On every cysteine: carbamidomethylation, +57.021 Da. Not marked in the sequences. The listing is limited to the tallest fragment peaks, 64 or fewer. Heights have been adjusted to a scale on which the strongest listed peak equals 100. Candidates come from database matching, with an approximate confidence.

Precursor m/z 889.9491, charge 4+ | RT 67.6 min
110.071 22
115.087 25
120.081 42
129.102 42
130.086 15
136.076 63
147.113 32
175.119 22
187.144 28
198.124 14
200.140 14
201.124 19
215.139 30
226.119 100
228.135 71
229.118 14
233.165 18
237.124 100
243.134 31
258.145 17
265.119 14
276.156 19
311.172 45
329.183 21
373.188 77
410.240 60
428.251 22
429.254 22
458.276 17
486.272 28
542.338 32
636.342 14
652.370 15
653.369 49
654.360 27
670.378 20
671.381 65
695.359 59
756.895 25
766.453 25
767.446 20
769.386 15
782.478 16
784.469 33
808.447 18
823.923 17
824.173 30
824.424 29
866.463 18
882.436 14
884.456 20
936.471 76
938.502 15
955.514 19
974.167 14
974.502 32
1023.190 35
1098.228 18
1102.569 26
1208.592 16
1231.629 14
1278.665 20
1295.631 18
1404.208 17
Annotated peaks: [(147.113, "y1"), (276.156, "y2"), (866.463, "y7"), (1278.665, "y11"), (756.895, "y13++"), (1404.208, "y24++"), (936.471, "y24+++"), (974.167, "y25+++"), (1023.190, "y26+++"), (1098.228, "y28+++"), (823.923, "y28++++"), (265.119, "b2"), (129.102, "y1-H2O"), (130.086, "y1-NH3"), (258.145, "y2-H2O"), (237.124, "a2"), (311.172, "internal VQT-H2O"), (329.183, "internal VQT"), (373.188, "internal PQF"), (428.251, "internal VQTV"), (486.272, "internal PQFI"), (110.071, "imm(H)"), (120.081, "imm(F)"), (136.076, "imm(Y)"), (824.173, "y28++++ M+1"), (824.424, "y28++++ M+2"), (974.502, "y25+++ M+1")]
Likeliest peptide: TYPQFIPYTDRLDYLASPHNNLAYVQTVEK [probable]
Share of listed intensity explained: 46%

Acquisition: Proteolysis: trypsin. Instrument = Orbitrap Exploris 480; fragmentation = HCD.